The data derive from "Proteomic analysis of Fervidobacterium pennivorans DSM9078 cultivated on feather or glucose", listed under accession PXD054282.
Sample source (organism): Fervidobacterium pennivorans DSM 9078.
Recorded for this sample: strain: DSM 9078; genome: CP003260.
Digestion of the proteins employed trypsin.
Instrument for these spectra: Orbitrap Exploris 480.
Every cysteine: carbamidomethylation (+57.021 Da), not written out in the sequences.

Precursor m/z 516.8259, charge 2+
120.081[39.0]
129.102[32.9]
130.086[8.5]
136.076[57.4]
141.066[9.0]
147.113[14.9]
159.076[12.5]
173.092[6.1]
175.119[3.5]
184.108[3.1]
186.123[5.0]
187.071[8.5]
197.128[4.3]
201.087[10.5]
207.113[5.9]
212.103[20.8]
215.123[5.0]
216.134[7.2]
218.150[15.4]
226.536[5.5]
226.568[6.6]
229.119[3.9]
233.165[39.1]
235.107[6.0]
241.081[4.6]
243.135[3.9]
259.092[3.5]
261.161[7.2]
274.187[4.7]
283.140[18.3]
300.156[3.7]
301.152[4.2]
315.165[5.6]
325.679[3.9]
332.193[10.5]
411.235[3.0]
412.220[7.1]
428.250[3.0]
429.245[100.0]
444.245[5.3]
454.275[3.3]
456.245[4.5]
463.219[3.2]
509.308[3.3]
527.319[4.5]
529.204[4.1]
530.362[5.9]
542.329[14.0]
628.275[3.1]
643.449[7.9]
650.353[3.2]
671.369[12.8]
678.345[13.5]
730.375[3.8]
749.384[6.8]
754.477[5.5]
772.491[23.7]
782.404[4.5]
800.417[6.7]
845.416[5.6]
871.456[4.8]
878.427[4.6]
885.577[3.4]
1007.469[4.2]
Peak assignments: 120.081 -> immonium F, 129.102 -> y1-H2O, 130.086 -> y1-NH3, 147.113 -> y1, 233.165 -> a2, 261.161 -> b2, 300.156 -> int. EIG, 428.250 -> int. EIGK, 530.362 -> y5, 643.449 -> y6, 671.369 -> b6-NH3, 754.477 -> y7-H2O, 772.491 -> y7, 885.577 -> y8
Rank 1: FIEIGKVVK
ID confidence: 99%
Molecular formula: C50H85N11O12 | Calculated monoisotopic mass: 1031.6379 Da | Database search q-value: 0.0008 | From protein: ABC-type sugar transport system, periplasmic component (Ferpe_1216, H9UCR1) | Organism: Fervidobacterium pennivorans | Precursor neutral mass: 1031.637 Da | Order not fixed by the main ion series: G5-V8
Likely interfering peptide: SKLDAYAEEIPNAK (3+, m/z 516.93): 216.134 -> b2, 218.150 -> y2, 332.193 -> y3, 429.245 -> y4, 444.245 -> b4, 542.329 -> y5, 678.345 -> b6, 749.384 -> b7, 800.417 -> y7, 871.456 -> y8, 878.427 -> b8, 1007.469 -> b9